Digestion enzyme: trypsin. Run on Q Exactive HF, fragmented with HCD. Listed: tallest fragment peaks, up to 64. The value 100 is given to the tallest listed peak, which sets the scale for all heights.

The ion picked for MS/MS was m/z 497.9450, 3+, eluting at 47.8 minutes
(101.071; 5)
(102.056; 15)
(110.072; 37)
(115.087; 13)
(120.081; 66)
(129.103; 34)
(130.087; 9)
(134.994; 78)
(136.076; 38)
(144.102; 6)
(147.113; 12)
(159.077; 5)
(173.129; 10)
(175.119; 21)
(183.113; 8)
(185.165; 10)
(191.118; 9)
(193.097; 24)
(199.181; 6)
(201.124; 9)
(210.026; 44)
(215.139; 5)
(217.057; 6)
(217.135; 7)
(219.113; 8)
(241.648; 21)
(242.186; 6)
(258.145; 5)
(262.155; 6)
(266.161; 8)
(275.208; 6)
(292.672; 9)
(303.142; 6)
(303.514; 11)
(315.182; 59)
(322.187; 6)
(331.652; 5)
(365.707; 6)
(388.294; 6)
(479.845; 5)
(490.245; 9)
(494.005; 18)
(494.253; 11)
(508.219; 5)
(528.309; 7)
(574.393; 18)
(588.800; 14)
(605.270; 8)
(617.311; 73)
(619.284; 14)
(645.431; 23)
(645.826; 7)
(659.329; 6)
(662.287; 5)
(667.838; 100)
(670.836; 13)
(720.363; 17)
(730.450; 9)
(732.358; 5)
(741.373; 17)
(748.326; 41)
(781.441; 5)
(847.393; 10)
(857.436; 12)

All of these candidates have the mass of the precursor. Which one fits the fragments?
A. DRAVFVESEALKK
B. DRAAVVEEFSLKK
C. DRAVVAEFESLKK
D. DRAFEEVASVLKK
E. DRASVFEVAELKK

(D)

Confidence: high
Labelled peaks: 120.081 is imm. F; 315.182 is a3; 748.326 is b6; 129.103 is y1-H2O; 645.431 is y6; 574.393 is y5; 102.056 is imm. E; 619.284 is b5; 147.113 is y1; 847.393 is b7; 130.087 is y1-NH3; 490.245 is b4; 275.208 is y2; 388.294 is y3; 258.145 is internal-VAS